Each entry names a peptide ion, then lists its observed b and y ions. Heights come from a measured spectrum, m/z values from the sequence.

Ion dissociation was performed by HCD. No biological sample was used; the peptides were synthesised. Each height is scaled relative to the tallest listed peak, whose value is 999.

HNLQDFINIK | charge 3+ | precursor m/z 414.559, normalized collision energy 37
147.1128 310 y(1)
252.1091 999 b(2)
260.1969 248 y(2)
365.1932 446 b(3)
374.2398 331 y(3)
487.3239 233 y(4)
493.2518 89 b(4)
608.2787 98 b(5)
634.3923 69 y(5)

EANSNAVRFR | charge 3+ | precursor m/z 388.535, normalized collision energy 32
175.1190 194 y(1)
201.0870 26 b(2)
239.6479 101 y(3)^2
289.1821 122 y(4)^2
322.1874 128 y(2)
324.7007 346 y(5)^2
381.7221 268 y(6)^2
425.2381 918 y(7)^2
478.2885 23 y(3)
482.2596 999 y(8)^2
517.7781 266 y(9)^2
577.3569 18 y(4)
648.3940 26 y(5)
762.4370 15 y(6)
842.4115 44 b(8)

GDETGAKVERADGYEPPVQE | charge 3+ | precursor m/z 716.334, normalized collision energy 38
148.0604 318 y(1)
173.0557 208 b(2)
276.1190 260 y(2)
302.0983 147 b(3)
375.1874 12 y(3)
403.1460 73 b(4)
460.1674 51 b(5)
522.2595 23 b(10)^2
531.2045 77 b(6)
557.7780 37 b(11)^2
569.2930 172 y(5)
615.2914 160 b(12)^2
630.7964 21 y(11)^2
643.8022 146 b(13)^2
659.2995 17 b(7)
695.3177 29 y(12)^2
725.3339 316 b(14)^2
758.3679 55 b(8)
789.8552 999 b(15)^2
838.3815 350 b(16)^2
886.9080 54 b(17)^2
887.4105 47 b(9)
936.4421 24 b(18)^2
1114.5487 34 b(11)
1229.5757 71 b(12)
1286.5972 35 b(13)
1449.6605 34 b(14)
1578.7030 147 b(15)

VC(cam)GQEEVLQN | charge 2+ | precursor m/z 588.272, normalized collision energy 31
133.0608 999 y(1)
260.1064 196 b(2)
261.1194 705 y(2)
374.2034 372 y(3)
445.1864 241 b(4)
473.2718 50 y(4)
574.2290 245 b(5)
703.2715 975 b(6)
802.3400 952 b(7)
915.4241 175 b(8)

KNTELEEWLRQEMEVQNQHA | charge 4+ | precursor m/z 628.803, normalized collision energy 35
227.1139 999 y(2)
237.1214 135 b(4)^2
299.1406 166 y(5)^2
344.1928 145 b(3)
348.6748 132 y(6)^2
355.1725 135 y(3)
469.2154 613 y(4)
473.2354 329 b(4)
586.3195 365 b(5)
597.2739 736 y(5)
650.3383 161 b(10)^2
696.3423 425 y(6)
714.3675 278 b(11)^2
715.3621 339 b(6)
741.8596 107 y(12)^2
778.8888 815 b(12)^2
808.3851 83 b(19)^3
834.8992 149 y(13)^2
844.4047 515 b(7)
844.4091 515 b(13)^2
908.9304 498 b(14)^2

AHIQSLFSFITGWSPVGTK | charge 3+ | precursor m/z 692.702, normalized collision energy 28
147.1128 81 y(1)
209.1033 95 b(2)
248.1605 16 y(2)
305.1819 104 y(3)
322.1874 63 b(3)
325.6847 14 b(6)^2
387.7109 53 y(7)^2
399.2189 28 b(7)^2
442.7349 73 b(8)^2
450.2459 57 b(4)
466.7455 103 y(9)^2
501.3031 296 y(5)
537.2780 83 b(5)
572.8111 23 b(10)^2
588.3351 380 y(6)
623.3350 162 b(11)^2
650.3621 126 b(6)
774.4145 353 y(7)
797.4304 196 b(7)
831.4359 851 y(8)
884.4625 281 b(8)
932.4836 999 y(9)
1031.5309 380 b(9)
1045.5676 157 y(10)
1144.6150 89 b(10)
1302.6841 20 b(12)

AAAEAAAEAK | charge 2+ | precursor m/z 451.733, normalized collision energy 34
143.0815 999 b(2)
147.1128 214 y(1)
214.1186 247 b(3)
218.1499 316 y(2)
343.1612 319 b(4)
347.1925 82 y(3)
418.2296 288 y(4)
489.2667 316 y(5)
560.3038 792 y(6)
689.3464 431 y(7)
760.3835 574 y(8)
831.4207 72 y(9)

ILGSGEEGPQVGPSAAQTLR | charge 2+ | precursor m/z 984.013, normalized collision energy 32
175.1190 82 y(1)
227.1754 58 b(2)
284.1969 47 b(3)
288.2030 26 y(2)
389.2507 57 y(3)
500.2827 12 y(10)^2
517.3093 53 y(4)
557.2930 15 b(6)
588.3464 67 y(5)
612.8384 41 y(12)^2
659.3835 41 y(6)
686.3356 32 b(7)
743.3570 42 b(8)
843.4683 225 y(8)
900.4897 999 y(9)
968.4683 41 b(10)
999.5582 188 y(10)
1067.5367 28 b(11)
1127.6167 38 y(11)
1224.6696 230 y(12)
1281.6909 291 y(13)
1410.7335 80 y(14)
1539.7761 17 y(15)
1596.7976 38 y(16)
1740.8511 25 y(18)

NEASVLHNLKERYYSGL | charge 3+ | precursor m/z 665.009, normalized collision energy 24
132.1019 38 y(1)
189.1234 28 y(2)
244.0928 382 b(2)
276.1554 13 y(3)
315.1299 130 b(3)
402.1619 28 b(4)
501.2303 6 b(5)
564.8060 7 y(9)^2
614.3144 7 b(6)
618.3226 5 b(11)^2
621.8275 38 y(10)^2
690.3569 135 y(11)^2
746.8990 184 y(12)^2
758.3832 18 y(6)
796.4332 122 y(13)^2
839.9492 503 y(14)^2
859.4365 23 b(14)^2
865.4163 13 b(8)
875.4678 999 y(15)^2
887.4258 32 y(7)
902.9525 15 b(15)^2
931.4632 47 b(16)^2
939.9891 77 y(16)^2
978.5003 8 b(9)
1015.5208 26 y(8)
1128.6047 15 y(9)
1242.6477 21 y(10)
1379.7067 12 y(11)

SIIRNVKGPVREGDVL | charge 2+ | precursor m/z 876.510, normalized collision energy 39
132.1019 41 y(1)
201.1234 434 b(2)
314.2074 105 b(3)
470.3085 243 b(4)
584.3515 87 b(5)
610.8829 90 b(11)^2
761.4285 999 b(14)^2
811.5148 245 b(7)
884.4836 76 y(8)
941.5051 314 y(9)
1069.6000 169 y(10)
1168.6685 94 y(11)
1282.7114 220 y(12)

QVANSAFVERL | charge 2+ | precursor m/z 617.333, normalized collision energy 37
132.1019 25 y(1)
228.1343 142 b(2)
288.2030 165 y(2)
299.1714 74 b(3)
332.1949 10 y(5)^2
417.2456 141 y(3)
516.3140 220 y(4)
551.7856 95 b(10)^2
663.3824 449 y(5)
734.4196 280 y(6)
821.4516 336 y(7)
935.4945 356 y(8)
946.4629 21 b(9)
1006.5316 999 y(9)
1105.6000 87 y(10)

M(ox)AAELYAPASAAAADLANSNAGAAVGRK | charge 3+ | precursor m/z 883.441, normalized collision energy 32
147.1128 21 y(1)
219.0798 918 b(2)
290.1169 567 b(3)
303.2139 21 y(2)
360.2354 204 y(3)
419.1595 499 b(4)
459.3038 96 y(4)
522.7809 15 y(11)^2
530.3409 118 y(5)
532.2436 201 b(5)
601.3780 35 y(6)
614.8415 21 y(13)^2
658.3995 140 y(7)
672.3549 21 y(14)^2
695.3069 75 b(6)
707.8735 22 y(15)^2
729.4366 93 y(8)
743.3920 42 y(16)^2
766.3440 85 b(7)
778.9106 64 y(17)^2
814.4291 53 y(18)^2
843.4796 85 y(9)
857.9452 120 y(19)^2
893.4637 47 y(20)^2
930.5115 138 y(10)
941.9901 999 y(21)^2
977.5087 412 y(22)^2
1044.5544 260 y(11)
1059.0403 245 y(23)^2
1115.5824 351 y(24)^2
1115.5916 351 y(12)
1180.1036 53 y(25)^2
1215.6222 52 y(26)^2
1228.6757 237 y(13)
1343.7026 214 y(14)
1414.7397 224 y(15)
1485.7769 190 y(16)
1556.8140 141 y(17)
1627.8511 50 y(18)
1714.8831 31 y(19)
1882.9730 63 y(21)

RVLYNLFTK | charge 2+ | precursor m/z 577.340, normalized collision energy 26
147.1128 485 y(1)
248.1605 734 y(2)
323.6872 58 b(5)^2
369.2609 75 b(3)
380.2292 149 b(6)^2
395.2289 304 y(3)
453.7634 48 b(7)^2
504.2873 221 b(8)^2
508.3130 111 y(4)
532.3242 108 b(4)
646.3671 465 b(5)
759.4512 805 b(6)
785.4192 36 y(6)
906.5196 999 b(7)
997.5717 51 y(8)
1007.5673 556 b(8)

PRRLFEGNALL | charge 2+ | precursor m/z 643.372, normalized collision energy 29
132.1019 54 y(1)
245.1860 133 y(2)
254.1611 58 b(2)
335.7110 25 b(5)^2
400.2323 700 b(6)^2
410.2623 54 b(3)
428.7430 30 b(7)^2
485.7645 151 b(8)^2
487.2875 29 y(5)
521.2831 537 b(9)^2
523.3463 33 b(4)
577.8251 999 b(10)^2
594.8460 52 y(10)^2
1041.5588 41 b(9)